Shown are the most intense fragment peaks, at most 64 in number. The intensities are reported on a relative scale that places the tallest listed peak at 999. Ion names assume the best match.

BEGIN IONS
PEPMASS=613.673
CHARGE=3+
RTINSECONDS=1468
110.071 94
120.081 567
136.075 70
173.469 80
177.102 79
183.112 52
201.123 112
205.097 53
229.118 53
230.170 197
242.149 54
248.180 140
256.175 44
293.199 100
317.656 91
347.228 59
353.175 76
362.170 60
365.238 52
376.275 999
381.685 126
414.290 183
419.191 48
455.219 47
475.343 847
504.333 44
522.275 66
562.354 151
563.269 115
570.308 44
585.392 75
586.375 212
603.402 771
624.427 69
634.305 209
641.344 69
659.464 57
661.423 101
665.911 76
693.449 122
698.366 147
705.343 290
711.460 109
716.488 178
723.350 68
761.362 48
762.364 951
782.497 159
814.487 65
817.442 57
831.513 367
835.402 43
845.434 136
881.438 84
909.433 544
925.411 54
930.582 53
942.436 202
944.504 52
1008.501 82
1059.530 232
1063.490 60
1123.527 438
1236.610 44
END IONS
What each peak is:
- Imm-F, 120.081
- internal GF-CO, 177.102
- internal DI-CO, 201.123
- internal GF, 205.097
- internal DI, 229.118
- intact tag, 230.170
- internal IQ, 242.149
- internal FVD, 362.170
- y1, 376.275
- internal GFVD, 419.191
- y2, 475.343
- b3, 563.269
- b4-CH4SO, 570.308
- y3-H2O, 585.392
- y3-NH3, 586.375
- y3, 603.402
- b4, 634.305
- b5-CH4SO, 641.344
- b6-CH4SO, 698.366
- b5, 705.343
- y4, 716.488
- b6, 762.364
- y5-NH3, 814.487
- y5, 831.513
- b7-CH4SO, 845.434
- a7, 881.438
- b7, 909.433
- y6, 930.582
- b8-CH4SO, 944.504
- b8, 1008.501
- b9-CH4SO, 1059.530
- b9, 1123.527
- b10, 1236.610
Call: [TMT6plex]-GM[Oxidation]EAAGFVDIQVK[TMT6plex] (99%)
Modifications: a TMT 6/10/11-plex tag on the N-terminus, oxidation on M2 and a TMT 6/10/11-plex tag on K13
Molecular formula: C76[13C]8H137N17[15N]2O24S
Theoretical neutral mass: 1838.0014 Da
Bonds covered: 10 of 12
Source protein: Methyltransferase-like protein (CTHT_0072220, G0SFV0)
Protein positions: 259-271
Precursor neutral mass: 1837.997 Da
Residues the ladder does not order: G1-E3

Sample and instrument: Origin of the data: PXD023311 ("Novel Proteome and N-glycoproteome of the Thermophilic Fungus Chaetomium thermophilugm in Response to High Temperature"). Taxon: Thermochaetoides thermophila. Conditions of this sample: strain: CGMCC 3.17990; material: mycelium; medium: CCM medium; time: 3 days growth; temperature: 30, 50 and 55 °C mixed in one TMT set; fraction: 18. Proteolysis: trypsin. Fragmentation was carried out by HCD, with Q Exactive Plus as the instrument.